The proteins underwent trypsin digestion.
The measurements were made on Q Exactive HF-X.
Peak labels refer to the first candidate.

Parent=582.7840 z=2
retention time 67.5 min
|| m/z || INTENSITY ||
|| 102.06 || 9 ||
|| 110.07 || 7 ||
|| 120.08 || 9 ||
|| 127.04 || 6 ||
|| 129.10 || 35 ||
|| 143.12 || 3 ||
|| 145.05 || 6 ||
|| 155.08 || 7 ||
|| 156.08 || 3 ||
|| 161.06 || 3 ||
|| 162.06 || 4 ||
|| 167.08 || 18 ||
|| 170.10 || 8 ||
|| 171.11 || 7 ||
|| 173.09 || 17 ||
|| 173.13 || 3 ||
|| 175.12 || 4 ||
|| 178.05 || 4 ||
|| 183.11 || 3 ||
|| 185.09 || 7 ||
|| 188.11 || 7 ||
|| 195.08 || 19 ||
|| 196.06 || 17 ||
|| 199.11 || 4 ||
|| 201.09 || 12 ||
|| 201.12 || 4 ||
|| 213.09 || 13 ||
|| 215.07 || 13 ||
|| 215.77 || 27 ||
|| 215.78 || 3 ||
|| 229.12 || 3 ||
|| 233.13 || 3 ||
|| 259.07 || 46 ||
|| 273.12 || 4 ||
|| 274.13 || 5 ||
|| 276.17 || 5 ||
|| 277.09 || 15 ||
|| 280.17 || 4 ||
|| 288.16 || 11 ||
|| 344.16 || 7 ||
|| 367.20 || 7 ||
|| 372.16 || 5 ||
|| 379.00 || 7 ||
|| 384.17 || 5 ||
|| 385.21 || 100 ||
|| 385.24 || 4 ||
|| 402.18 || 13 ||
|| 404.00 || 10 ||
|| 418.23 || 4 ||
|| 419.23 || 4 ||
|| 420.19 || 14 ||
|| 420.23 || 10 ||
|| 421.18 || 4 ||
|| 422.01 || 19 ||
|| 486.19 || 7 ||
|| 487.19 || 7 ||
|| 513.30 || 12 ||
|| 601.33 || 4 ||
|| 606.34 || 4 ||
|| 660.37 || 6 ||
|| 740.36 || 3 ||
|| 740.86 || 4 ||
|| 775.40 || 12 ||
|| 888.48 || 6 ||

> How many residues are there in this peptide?
The peptide is 10 residues long.

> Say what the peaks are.
288.16 is y3 +PTA; 385.21 is y4 +P; 513.30 is y5 +K; 660.37 is y6 +F; 775.40 is y7 +D; 888.48 is y8 +I; 277.09 is b2 +EM[Oxidation]; 173.09 is y2-H2O; 367.20 is y4-H2O; 213.09 is b2-CH4SO; 259.07 is b2-H2O; 372.16 is b3-H2O; 487.19 is b4-H2O; 102.06 is a1; 120.08 is immonium F

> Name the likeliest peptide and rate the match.
1) EM[Oxidation]IDFKPPTA - 99%

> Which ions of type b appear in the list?
b2.

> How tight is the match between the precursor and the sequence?
Calculated m/z 582.7839 implies an error of +0.2 ppm.

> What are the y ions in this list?
y3, y4, y5, y6, y7 and y8.

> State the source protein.
Large ribosomal subunit protein uL1c (RPL1, Q9LY66), residues 336 to 345; number of other genes with the same peptide: 2.